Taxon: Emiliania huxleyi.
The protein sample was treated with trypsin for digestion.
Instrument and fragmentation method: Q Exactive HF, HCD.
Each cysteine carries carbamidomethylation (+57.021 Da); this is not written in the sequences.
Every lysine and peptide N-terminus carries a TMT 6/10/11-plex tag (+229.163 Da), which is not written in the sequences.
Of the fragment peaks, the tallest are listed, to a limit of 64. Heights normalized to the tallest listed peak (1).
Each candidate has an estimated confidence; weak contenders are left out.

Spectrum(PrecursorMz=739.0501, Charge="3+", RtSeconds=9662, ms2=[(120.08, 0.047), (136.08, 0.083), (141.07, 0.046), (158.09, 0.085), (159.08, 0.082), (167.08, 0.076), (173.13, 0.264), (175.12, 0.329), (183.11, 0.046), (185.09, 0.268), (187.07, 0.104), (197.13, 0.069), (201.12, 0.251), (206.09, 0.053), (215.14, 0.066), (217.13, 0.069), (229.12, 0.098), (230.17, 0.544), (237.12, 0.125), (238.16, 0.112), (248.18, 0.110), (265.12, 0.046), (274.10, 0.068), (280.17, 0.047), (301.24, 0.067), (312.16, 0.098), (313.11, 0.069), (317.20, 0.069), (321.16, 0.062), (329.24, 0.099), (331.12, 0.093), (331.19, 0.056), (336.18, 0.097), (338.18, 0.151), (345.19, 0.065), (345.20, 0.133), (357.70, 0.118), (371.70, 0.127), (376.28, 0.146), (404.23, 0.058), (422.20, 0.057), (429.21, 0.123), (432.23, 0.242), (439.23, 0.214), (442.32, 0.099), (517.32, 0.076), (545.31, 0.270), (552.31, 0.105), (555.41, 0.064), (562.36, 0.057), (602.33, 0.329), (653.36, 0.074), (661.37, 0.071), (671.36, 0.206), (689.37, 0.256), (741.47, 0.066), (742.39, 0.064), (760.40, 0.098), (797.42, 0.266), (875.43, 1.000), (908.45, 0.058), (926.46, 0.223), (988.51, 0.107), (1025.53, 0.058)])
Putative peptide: DSLGSADLTTVEGSTITYR
Estimated confidence: 99%
Modifications: only the fixed ones
Chemical formula: C91[13C]4H156N23[15N]O36
Calculated mass: 2214.1219 Da
Cleavages seen: 16 of 18
Source protein: FAS1 domain-containing protein (EMIHUDRAFT_361018, R1G398)
Taxon: Emiliania huxleyi
Neutral mass: 2214.128 Da
Marked peaks:
175.12 y1
338.18 y2
439.23 y3
552.31 y4
653.36 y5
797.42 y7
926.46 y8
1025.53 y9
345.20 b1
432.23 b2
545.31 b3
602.33 b4
689.37 b5
760.40 b6
875.43 b7
988.51 b8
158.09 y1-17
321.16 y2-17
422.20 y3-17
908.45 y8-18
671.36 b5-18
742.39 b6-18
317.20 a1
404.23 a2
517.32 a3
661.37 a5
141.07 int. SA-18
159.08 int. SA
173.13 int. SL-28
183.11 int. SL-18
187.07 int. AD
197.13 int. LT-18
201.12 int. SL
215.14 int. LT
229.12 int. DL
237.12 int. TY-28
265.12 int. TY
274.10 int. SAD
331.12 int. GSAD
136.08 Imm-Y
230.17 whole tag